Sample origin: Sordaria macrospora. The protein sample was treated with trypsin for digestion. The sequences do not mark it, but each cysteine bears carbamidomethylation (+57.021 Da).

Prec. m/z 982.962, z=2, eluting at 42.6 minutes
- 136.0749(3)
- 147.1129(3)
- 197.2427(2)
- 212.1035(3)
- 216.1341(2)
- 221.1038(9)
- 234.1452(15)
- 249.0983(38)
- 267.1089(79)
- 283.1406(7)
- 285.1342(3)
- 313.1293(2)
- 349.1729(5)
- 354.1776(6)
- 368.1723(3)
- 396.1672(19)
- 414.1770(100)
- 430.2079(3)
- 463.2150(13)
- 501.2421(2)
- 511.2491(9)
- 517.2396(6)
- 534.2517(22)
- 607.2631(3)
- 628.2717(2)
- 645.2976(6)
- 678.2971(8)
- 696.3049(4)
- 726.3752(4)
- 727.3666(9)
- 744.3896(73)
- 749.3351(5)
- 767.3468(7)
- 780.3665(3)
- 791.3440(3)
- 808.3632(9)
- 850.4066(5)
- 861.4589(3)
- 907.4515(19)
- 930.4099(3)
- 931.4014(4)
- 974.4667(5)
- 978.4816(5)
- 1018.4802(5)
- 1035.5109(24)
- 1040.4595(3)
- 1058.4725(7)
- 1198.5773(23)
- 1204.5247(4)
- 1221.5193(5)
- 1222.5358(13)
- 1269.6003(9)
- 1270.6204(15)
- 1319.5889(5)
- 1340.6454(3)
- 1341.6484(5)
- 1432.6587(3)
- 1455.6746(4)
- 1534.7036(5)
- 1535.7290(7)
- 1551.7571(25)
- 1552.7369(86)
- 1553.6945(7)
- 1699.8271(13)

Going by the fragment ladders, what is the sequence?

With a charge of 2+, the precursor at m/z 982.962 amounts to 1963.909 Da as a neutral molecule.

Take water plus a proton (19.018) as the start and read the y series from the C-terminus:
y1 147.1129: +128.0951 = K
y2 234.1452: +87.0323 = S
y3 349.1729: +115.0277 = D
y4 463.2150: +114.0421 = N
y5 534.2517: +71.0367 = A
y7 744.3896: +210.1379 = a gap consistent with L/I + P
y8 907.4515: +163.0619 = Y
y9 978.4816: +71.0301 = A
y10 1035.5109: +57.0293 = G
y11 1198.5773: +163.0664 = Y
y12 1269.6003: +71.0230 = A
y13 1340.6454: +71.0451 = A
y15 1551.7571: +211.1117 = a gap consistent with N + P
MH+ minus the last y ion: 413.16 = residues not identified by this step

b ions, from the N-terminus, starting at a proton (1.007):
b2 267.1089: +266.1016 = a gap consistent with E + H
b3 414.1770: +147.0681 = F
b(n) 696.3049: +282.1279 = residues not identified by this step
b(n) 767.3468: +71.0419 = A
b(n) 930.4099: +163.0631 = Y
b(n) 1058.4725: +128.0626 = a gap consistent with Q, or A + G

So far the sequence reads <gap 266.1016>F<gap 211.1117>AAYGAY<gap 210.1379>ANDSK, with masses in place of the unread parts.

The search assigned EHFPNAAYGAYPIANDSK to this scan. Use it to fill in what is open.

266.1016 Da is EH, whose residues add up to 266.102.
211.1117 Da is PN, whose residues add up to 211.096.
210.1379 Da is PI, whose residues add up to 210.137.
The peptide's calculated mass is 1963.906 Da.

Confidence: 99%
Fragment matches: b3 = 414.1770, b2 = 267.1089, y7 = 744.3896, b2-H2O = 249.0983, y15 = 1551.7571, y10 = 1035.5109, y11 = 1198.5773, y5 = 534.2517, b3-H2O = 396.1672, y8 = 907.4515, y2 = 234.1452, y4 = 463.2150, internal-PIAND = 511.2491, y12 = 1269.6003, y7-NH3 = 727.3666, b6-H2O = 678.2971, b7 = 767.3468, internal-PNA = 283.1406, b10 = 1058.4725, internal-PNAA = 354.1776, internal-PNAAY = 517.2396, y9 = 978.4816, b7-H2O = 749.3351, y3 = 349.1729, y13+i = 1341.6484, y15-NH3 = 1534.7036, y10-NH3 = 1018.4802, b6 = 696.3049, y7-H2O = 726.3752, y13 = 1340.6454, b5-H2O = 607.2631, b8 = 930.4099, internal-FPNA = 430.2079, internal-PN = 212.1035, b10-H2O = 1040.4595, imm Y = 136.0749, internal-HF = 285.1342, y1 = 147.1129, y2-H2O = 216.1341